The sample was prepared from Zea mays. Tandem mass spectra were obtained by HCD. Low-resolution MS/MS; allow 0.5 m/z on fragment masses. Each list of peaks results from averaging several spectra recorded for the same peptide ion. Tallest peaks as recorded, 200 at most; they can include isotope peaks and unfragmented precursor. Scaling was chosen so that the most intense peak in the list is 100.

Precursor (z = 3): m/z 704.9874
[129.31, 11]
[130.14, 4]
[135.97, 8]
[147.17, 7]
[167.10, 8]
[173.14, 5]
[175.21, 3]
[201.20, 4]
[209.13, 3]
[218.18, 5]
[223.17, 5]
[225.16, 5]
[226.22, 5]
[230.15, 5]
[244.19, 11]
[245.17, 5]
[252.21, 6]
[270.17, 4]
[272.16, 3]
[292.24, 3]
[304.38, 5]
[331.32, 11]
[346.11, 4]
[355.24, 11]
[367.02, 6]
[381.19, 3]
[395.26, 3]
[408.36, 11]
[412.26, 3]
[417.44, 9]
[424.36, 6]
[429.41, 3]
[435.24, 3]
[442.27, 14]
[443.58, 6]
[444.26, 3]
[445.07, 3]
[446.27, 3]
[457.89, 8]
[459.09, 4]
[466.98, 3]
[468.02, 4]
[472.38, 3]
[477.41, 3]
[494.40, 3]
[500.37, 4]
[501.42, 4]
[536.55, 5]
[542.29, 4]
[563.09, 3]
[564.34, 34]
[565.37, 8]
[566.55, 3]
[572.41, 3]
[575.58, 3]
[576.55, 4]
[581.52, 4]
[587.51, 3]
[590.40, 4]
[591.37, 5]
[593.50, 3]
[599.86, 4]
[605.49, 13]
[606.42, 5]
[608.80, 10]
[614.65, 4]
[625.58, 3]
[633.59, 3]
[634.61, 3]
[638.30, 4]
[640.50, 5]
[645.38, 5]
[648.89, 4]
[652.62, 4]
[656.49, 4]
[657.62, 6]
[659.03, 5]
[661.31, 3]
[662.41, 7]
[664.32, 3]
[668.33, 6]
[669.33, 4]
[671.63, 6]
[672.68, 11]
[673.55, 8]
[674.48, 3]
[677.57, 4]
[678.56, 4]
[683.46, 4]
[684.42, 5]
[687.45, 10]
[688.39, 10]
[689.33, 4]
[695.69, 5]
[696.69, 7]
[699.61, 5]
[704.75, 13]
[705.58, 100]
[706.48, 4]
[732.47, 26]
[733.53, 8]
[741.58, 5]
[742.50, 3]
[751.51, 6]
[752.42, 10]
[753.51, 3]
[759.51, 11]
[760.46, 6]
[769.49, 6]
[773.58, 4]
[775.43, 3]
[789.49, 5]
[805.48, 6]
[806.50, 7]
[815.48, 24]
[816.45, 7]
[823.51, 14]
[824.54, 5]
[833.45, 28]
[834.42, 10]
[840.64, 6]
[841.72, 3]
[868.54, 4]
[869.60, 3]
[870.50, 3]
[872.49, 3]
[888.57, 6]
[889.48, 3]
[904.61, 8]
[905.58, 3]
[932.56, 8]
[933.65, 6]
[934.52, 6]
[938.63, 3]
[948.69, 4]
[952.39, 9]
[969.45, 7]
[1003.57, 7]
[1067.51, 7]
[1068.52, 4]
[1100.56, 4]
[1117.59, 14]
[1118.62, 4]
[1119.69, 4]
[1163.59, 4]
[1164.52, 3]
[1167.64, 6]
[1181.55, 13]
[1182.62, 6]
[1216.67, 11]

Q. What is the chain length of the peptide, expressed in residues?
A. Residue count: 18.

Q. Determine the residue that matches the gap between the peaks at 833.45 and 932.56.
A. The residue matching the gap of 99.11 is valine (V), residue mass 99.07.

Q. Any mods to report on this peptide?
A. Yes: oxidation on M1 and oxidation on M13.

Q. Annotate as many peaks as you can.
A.
y1 +K 147.17
y2 +A 218.18
y3 +H 355.24
y4 +S 442.27
y5 +Y 605.49
y6 +M(ox) 752.42
y7 +A 823.51
y8 +E 952.39
y9 +D 1067.51
y10 +N 1181.55
y10^2 591.37
y14^2 775.43
b4 564.34
b5 +P 661.31
b5^2 331.32
b6 +A 732.47
b7 +T 833.45
b7^2 417.44
b8 +V 932.56
b8^2 466.98
b10^2 +ND 581.52
b16^2 948.69
y8-H2O 934.52
b7-H2O 815.48
b4 isotope 565.37
y5 isotope 606.42
b6 isotope 733.53
y6 isotope 753.51
y7 isotope 824.54
b7 isotope 834.42
b8 isotope 933.65
y9 isotope 1068.52
y10 isotope 1182.62

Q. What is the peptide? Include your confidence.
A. M(ox)RPYPATVNDEAM(ox)YSHAK (99%)

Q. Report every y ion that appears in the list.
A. y1, y2, y3, y4, y5, y6, y7, y8, y9, y10 and y14.

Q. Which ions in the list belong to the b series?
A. b4, b5, b6, b7, b8, b10 and b16.

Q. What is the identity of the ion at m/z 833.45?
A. m/z 833.45 corresponds to b7, i.e. the first 7 residues (MRPYPAT), charge 1+.